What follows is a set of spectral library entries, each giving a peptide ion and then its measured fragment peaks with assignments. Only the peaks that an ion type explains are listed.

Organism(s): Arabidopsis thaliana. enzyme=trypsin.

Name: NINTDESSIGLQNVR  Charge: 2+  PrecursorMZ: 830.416
175.1182	17 (y1);
198.0863	3 (int NT-H2O);
200.1385	75 (a2);
211.1066	10 (b2-NH3);
216.0975	15 (int NT);
217.0803	2 (int TD);
228.1334	54 (b2);
274.1860	3 (y2);
299.1707	2 (int GLQ);
313.1138	3 (int NTD-H2O);
331.1226	3 (int NTD);
342.1775	12 (b3);
388.2273	16 (y3);
443.2218	6 (b4);
460.1662	3 (int NTDE);
499.2651	3 (y4-NH3);
516.2877	23 (y4);
629.3752	12 (y5);
686.3910	97 (y6);
799.4768	28 (y7);
886.5090	45 (y8);
973.5385	82 (y9);
1084.5645	10 (y10-H2O);
1102.5793	56 (y10);
1217.6064	62 (y11);
1300.6335	3 (y12-H2O);
1318.6516	64 (y12);
1415.6757	29 (y13-NH3);
1432.6949	100 (y13)
Reliability: 99%

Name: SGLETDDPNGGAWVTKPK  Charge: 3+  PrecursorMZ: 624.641
143.1178	13 (int GL-CO);
145.0599	10 (b2);
147.1116	10 (y1);
159.0888	25 (imm W);
171.1114	8 (int GL);
189.0860	3 (int TD-CO);
199.0700	3 (int TD-H2O);
201.1223	7 (int VT);
212.1020	12 (int PN);
215.1378	11 (int LE-CO);
217.0809	9 (int TD);
226.1524	10 (y2-H2O);
230.1476	14 (a3);
240.1328	4 (b3-H2O);
243.1321	16 (int LE);
244.1638	63 (y2);
258.1421	23 (b3);
269.1237	6 (int PNG);
286.1513	3 (int WV);
326.1430	2 (int PNGG);
328.1126	3 (int DDP);
329.2160	2 (int VTK);
332.1073	11 (int TDD);
359.1918	7 (a4);
371.2200	3 (y6-NH3++);
372.2585	13 (y3);
387.1852	11 (b4);
397.1794	3 (int PNGGA);
461.1481	3 (int ETDD);
473.3093	34 (y4);
569.3072	22 (y11-NH3++);
572.3714	34 (y5);
577.8155	100 (y11++);
583.2573	4 (int PNGGAW);
635.3300	19 (y12++);
692.8430	11 (y13++);
700.2738	8 (b7-H2O);
718.2841	8 (b7);
743.3655	47 (y14++);
758.4493	34 (y6);
798.8799	25 (y15-H2O++);
807.8823	37 (y15++);
829.4841	8 (y7);
864.4277	2 (y16++);
886.5090	9 (y8);
943.5307	38 (y9);
1057.5730	17 (y10);
1154.6263	42 (y11)
Reliability: 99%

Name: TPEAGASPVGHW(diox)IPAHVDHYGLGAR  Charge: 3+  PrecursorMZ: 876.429
171.1127	8 (a2);
175.1191	4 (y1);
181.0969	1 (b2-H2O);
199.1077	20 (b2);
227.1024	9 (int PE);
298.1395	5 (int PEA);
300.1539	2 (a3);
303.1784	3 (y3);
310.1392	5 (b3-H2O);
328.1507	17 (b3);
352.1616	2 (int HVD);
355.1606	3 (int PEAG);
381.1745	4 (b4-H2O);
399.1867	8 (b4);
444.7199	2 (y8++);
456.2076	3 (b5);
473.2852	4 (y5);
494.2550	2 (y9++);
499.2534	4 (a6);
509.2330	6 (b6-H2O);
513.2299	3 (int PEAGAS);
526.2406	3 (int GHW(diox)I);
527.2461	7 (b6);
562.7820	8 (y10++);
596.2686	6 (b7-H2O);
598.2980	3 (y11++);
609.2781	3 (int PVGHW(diox));
611.7783	11 (b12++);
614.2742	9 (b7);
636.3461	5 (y6);
646.8264	27 (y12++);
668.3198	7 (b13++);
694.3675	4 (y13-H2O++);
722.3644	5 (int PVGHW(diox)I);
752.3690	3 (b15++);
773.4055	30 (y7);
792.3817	4 (b9-H2O);
810.3971	15 (b9);
812.3998	7 (y14++);
842.7473	64 (y24+++);
870.4229	24 (b17++);
888.4327	19 (y8);
909.4471	23 (y16++);
927.9420	8 (b18++);
958.9843	3 (y17++);
987.4911	12 (y9);
1007.5041	100 (y18++);
1051.0176	54 (y19++);
1086.5371	19 (y20++);
1106.0463	6 (y21-H2O++);
1115.0475	65 (y21++);
1124.5603	9 (y10);
1142.0524	3 (y22-NH3++);
1150.5679	51 (y22++);
1195.5808	4 (y11);
1206.5830	4 (y23-NH3++);
1215.0918	25 (y23++);
1292.6501	58 (y12);
1335.6394	9 (b13);
1405.7393	7 (y13)
Reliability: 90%

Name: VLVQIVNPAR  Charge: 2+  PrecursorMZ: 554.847
175.1187	11 (y1);
185.1647	55 (a2);
213.1599	65 (b2);
228.1362	26 (int VQ);
312.2255	7 (b3);
341.2183	10 (int LVQ);
343.2103	12 (y3);
457.2521	16 (y4);
669.4050	73 (y6);
780.4420	18 (y7-NH3);
797.4616	100 (y7);
896.5293	71 (y8)
Reliability: 99%

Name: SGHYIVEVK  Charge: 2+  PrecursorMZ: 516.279
147.1121	60 (y1);
167.0908	2 (int GH-CO);
195.0867	6 (int GH);
201.1225	4 (int VE-CO);
228.1684	13 (y2-H2O);
229.1161	22 (int VE);
246.1798	93 (y2);
249.1586	15 (int YI-CO);
254.1236	7 (a3);
264.1074	26 (b3-H2O);
273.1339	16 (int HY-CO);
277.1541	13 (int YI);
282.1179	100 (b3);
301.1268	29 (int HY);
328.1848	4 (int VEV);
342.1999	15 (int IVE);
357.2119	17 (y3-H2O);
358.1494	6 (int GHY);
375.2194	16 (y3);
417.1861	28 (a4);
444.2513	42 (y7++);
445.1800	76 (b4);
474.2896	27 (y4);
505.2629	24 (int YIVE);
513.2775	16 (int HYIV);
530.2675	20 (a5);
558.2635	66 (b5);
587.3740	26 (y5);
629.3325	6 (a6);
657.3354	52 (b6);
750.4371	96 (y6);
768.3708	5 (b7-H2O);
786.3756	66 (b7)
Reliability: 99%

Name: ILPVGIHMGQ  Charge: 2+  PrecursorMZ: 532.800
147.0755	8 (y1);
169.1324	55 (int PV-CO);
187.0704	2 (y2-NH3);
197.1275	15 (int PV);
199.1797	57 (a2);
204.0971	10 (y2);
227.1751	15 (b2);
241.1100	3 (int HM-CO);
254.1487	10 (int PVG);
269.1050	14 (int HM);
308.1696	24 (int GIH);
326.1289	2 (int HMG);
335.1369	9 (y3);
367.2324	4 (int LPVG);
407.2376	3 (int VGIH);
419.7132	55 (y8++);
439.2105	12 (int GIHM);
472.1943	60 (y4);
504.2910	40 (int PVGIH);
585.2775	3 (y5);
625.2765	3 (y6-NH3);
635.3295	29 (int PVGIHM);
642.2993	85 (y6);
741.3653	45 (y7);
838.4182	100 (y8)
Reliability: 99%